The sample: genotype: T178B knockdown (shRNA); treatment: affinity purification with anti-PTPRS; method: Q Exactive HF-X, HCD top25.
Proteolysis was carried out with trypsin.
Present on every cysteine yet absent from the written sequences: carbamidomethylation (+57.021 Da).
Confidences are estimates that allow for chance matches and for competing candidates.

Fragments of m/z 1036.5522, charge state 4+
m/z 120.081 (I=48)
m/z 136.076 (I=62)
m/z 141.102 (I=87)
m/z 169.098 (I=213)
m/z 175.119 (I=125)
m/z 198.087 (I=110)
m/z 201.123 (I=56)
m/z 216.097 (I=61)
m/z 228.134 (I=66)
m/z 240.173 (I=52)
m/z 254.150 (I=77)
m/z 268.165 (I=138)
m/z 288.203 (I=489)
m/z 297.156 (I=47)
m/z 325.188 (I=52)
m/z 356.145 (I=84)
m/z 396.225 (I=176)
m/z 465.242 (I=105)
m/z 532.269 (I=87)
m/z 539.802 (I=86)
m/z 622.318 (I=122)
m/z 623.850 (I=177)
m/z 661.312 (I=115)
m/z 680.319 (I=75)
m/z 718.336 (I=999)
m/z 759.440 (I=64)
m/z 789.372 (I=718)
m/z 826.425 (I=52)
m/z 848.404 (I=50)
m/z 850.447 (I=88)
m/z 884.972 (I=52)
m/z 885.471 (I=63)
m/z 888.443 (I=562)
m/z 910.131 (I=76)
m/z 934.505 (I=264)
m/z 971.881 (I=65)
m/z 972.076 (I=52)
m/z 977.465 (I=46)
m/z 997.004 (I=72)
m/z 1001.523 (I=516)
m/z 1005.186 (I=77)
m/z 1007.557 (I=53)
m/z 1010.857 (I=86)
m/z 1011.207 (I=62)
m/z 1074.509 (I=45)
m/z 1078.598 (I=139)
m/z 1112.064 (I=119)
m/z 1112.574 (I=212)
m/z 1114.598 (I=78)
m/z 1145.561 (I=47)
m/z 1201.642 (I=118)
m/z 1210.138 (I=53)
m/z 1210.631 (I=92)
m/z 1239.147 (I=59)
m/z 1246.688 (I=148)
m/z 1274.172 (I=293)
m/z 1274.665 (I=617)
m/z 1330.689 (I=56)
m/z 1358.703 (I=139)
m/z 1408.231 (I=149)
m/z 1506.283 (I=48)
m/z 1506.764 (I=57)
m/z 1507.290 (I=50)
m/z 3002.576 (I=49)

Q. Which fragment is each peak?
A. 120.08: Imm-F | 141.10: internal AP-CO | 169.10: internal AP | 175.12: y1+ | 198.09: internal QS-H2O | 201.12: internal VT | 216.10: internal QS | 228.13: internal VQ | 254.15: internal PVG | 268.17: internal PAV | 288.20: y2+ | 297.16: internal PAQ | 325.19: internal PVGA | 356.15: internal PEE | 396.23: internal PAVQ | 532.27: y4+ | 539.80: b9++ | 622.32: internal PPAQEV | 623.85: b11++ | 661.31: y5+ | 718.34: y6+ | 759.44: b6+ | 789.37: y7+ | 884.97: b16++ | 885.47: b16++ 13C | 888.44: y8+ | 934.51: b17++ | 1001.52: y9+ | 1007.56: b8+ | 1078.60: b9+ | 1112.06: b20++ | 1112.57: b20++ 13C | 1114.60: y10+ | 1201.64: y11+ | 1210.14: b22++ | 1210.63: b22++ 13C | 1246.69: b11+ | 1274.17: b24++ | 1274.67: b24++ 13C | 1506.28: b29-H2O++ | 1506.76: b29-NH3++

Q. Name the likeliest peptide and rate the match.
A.
* KRVEFVTFAPAPPAQEVPEEPVGAPAVQSILVAGEEDIR 99%

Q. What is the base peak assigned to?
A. What appears at m/z 718.336 is y6+, namely the last 6 residues (GEEDIR), charge 1+.

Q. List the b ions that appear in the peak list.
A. b6, b8, b9, b11, b16, b17, b20, b22 and b24.

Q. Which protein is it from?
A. RCG47487, isoform CRA_a (rCG_47487, A6I063, Rattus norvegicus), residues 851 to 889 (shared; other genes: 1).